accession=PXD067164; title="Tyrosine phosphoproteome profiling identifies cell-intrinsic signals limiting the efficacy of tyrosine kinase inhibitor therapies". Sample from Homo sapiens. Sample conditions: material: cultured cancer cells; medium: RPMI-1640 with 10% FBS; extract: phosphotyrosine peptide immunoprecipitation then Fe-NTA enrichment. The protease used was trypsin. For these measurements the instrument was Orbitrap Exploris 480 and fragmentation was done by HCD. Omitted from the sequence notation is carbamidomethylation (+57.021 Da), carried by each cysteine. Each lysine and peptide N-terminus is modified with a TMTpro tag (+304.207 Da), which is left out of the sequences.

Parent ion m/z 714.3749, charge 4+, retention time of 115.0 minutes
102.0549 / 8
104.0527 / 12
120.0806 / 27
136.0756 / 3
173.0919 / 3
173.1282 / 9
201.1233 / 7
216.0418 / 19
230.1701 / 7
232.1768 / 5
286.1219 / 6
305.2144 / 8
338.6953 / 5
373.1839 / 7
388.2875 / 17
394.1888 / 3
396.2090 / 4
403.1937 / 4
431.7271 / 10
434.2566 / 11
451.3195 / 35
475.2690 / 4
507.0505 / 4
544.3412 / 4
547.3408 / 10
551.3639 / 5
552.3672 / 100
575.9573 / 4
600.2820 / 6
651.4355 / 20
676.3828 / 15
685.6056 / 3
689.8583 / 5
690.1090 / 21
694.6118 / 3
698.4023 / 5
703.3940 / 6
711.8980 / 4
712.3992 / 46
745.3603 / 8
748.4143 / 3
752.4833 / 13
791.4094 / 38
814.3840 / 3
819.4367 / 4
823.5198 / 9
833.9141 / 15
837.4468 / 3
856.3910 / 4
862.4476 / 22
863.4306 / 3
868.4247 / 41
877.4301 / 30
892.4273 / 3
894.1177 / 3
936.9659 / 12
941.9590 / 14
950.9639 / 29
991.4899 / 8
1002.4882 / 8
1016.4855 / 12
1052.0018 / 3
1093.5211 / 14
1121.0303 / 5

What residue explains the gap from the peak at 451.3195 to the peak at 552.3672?
For a gap of 101.0477, the match is threonine (T), with residue mass 101.0477.

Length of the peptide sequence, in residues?
16 residues long.

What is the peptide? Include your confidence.
EIEDAEKY[Phospho]SFMATVTK (99%)

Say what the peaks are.
102.0549: imm E, 104.0527: imm M, 120.0806: imm F, 136.0756: imm Y, 173.0919: int AT, 173.1282: int TV-CO, 201.1233: int TV, 216.0418: imm Y(ph), 305.2144: cleaved tag, 434.2566: b1, 451.3195: y1, 547.3408: b2, 552.3672: y2, 651.4355: y3, 676.3828: b3, 703.3940: b7-H2O²⁺, 712.3992: b7²⁺, 748.4143: int DAEK, 752.4833: y4, 791.4094: b4, 823.5198: y5, 833.9141: b8²⁺, 862.4476: b5, 868.4247: b9-H2O²⁺, 877.4301: b9²⁺, 941.9590: b10-H2O²⁺, 950.9639: b10²⁺, 991.4899: b6, 1016.4855: b11²⁺, 1052.0018: b12²⁺, 1093.5211: b13-H2O²⁺

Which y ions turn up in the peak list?
y1, y2, y3, y4 and y5.